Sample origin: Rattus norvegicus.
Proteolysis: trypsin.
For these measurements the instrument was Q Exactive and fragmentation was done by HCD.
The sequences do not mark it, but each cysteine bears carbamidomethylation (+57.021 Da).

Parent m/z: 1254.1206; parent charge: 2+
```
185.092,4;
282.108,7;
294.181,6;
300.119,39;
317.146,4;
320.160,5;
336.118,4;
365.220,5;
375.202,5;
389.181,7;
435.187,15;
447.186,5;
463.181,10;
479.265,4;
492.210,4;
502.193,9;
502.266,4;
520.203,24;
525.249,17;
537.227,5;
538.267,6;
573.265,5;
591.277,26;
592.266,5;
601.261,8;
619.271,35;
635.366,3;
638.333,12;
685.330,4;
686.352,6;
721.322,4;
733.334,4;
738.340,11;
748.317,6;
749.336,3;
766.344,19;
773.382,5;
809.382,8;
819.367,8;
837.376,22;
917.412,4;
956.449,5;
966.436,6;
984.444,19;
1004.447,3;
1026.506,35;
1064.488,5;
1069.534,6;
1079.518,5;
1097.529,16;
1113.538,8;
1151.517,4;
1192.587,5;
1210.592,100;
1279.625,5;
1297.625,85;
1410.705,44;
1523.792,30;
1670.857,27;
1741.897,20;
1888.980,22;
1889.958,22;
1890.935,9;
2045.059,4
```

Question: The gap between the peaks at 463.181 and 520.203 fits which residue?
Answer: The two peaks differ by 57.022; this matches glycine (G), residue mass 57.021.

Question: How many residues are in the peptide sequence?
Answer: It has 22 residues.

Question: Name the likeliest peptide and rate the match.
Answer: PSDYGVFAFLLSPSPYQLCAFK
Probability correct: 99%

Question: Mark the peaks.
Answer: 185.092 is b2 | 282.108 is b3-H2O | 294.181 is y2 | 300.119 is b3 | 320.160 is internal-YGV | 336.118 is internal-DYG | 365.220 is y3 | 375.202 is internal-GVFA | 389.181 is internal-PYQ | 435.187 is a4 | 463.181 is b4 | 479.265 is internal-FAFL | 492.210 is a5 | 502.193 is b5-H2O | 502.266 is internal-PYQL | 520.203 is b5 | 525.249 is y4 | 573.265 is internal-PSPYQ | 591.277 is a6 | 601.261 is b6-H2O | 619.271 is b6 | 638.333 is y5 | 686.352 is internal-PSPYQL | 733.334 is internal-PYQLCA | 738.340 is a7 | 766.344 is b7 | 809.382 is a8 | 819.367 is b8-H2O | 837.376 is b8 | 956.449 is a9 | 966.436 is b9-H2O | 984.444 is b9 | 1026.506 is y8 | 1069.534 is a10 | 1079.518 is b10-H2O | 1097.529 is b10 | 1113.538 is y9 | 1279.625 is b12-H2O | 1410.705 is y12 | 1523.792 is y13 | 1670.857 is y14 | 1741.897 is y15 | 1888.980 is y16 | 2045.059 is y18

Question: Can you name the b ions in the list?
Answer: b2, b3, b4, b5, b6, b7, b8, b9 and b10.

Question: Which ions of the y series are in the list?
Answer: y2, y3, y4, y5, y8, y9, y12, y13, y14, y15, y16 and y18.

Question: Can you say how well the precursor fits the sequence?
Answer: Error +0.9 ppm vs. calculated m/z 1254.1194.